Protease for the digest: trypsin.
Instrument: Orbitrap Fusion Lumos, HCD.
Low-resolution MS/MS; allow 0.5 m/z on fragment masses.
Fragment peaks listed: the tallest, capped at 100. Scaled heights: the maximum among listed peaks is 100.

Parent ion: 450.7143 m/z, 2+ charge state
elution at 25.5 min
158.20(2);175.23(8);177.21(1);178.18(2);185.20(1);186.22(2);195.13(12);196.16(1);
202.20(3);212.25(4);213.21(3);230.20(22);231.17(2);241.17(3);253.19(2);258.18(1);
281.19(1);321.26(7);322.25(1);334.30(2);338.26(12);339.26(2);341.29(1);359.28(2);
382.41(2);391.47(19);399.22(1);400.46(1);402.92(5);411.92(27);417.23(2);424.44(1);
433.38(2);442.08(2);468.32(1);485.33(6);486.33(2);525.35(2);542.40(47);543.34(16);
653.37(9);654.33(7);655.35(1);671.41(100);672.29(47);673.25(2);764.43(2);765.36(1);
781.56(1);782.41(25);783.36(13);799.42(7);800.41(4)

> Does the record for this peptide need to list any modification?
No, nothing to report.

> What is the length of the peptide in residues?
The peptide has 7 residues.

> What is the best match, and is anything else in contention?
TQEGFYR - 0.99

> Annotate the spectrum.
175.23 -> y1 | 202.20 -> a2 | 212.25 -> b2-H2O | 230.20 -> b2 | 321.26 -> y2-NH3 | 338.26 -> y2 | 391.47 -> y6-H2O++ | 485.33 -> y3 | 486.33 -> y3 isotope | 542.40 -> y4 | 543.34 -> y4 isotope | 653.37 -> y5-H2O | 671.41 -> y5 | 672.29 -> y5 isotope | 782.41 -> y6-NH3 | 783.36 -> y6-NH3 isotope | 799.42 -> y6 | 800.41 -> y6 isotope

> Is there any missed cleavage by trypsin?
No missed sites.

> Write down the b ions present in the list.
b2.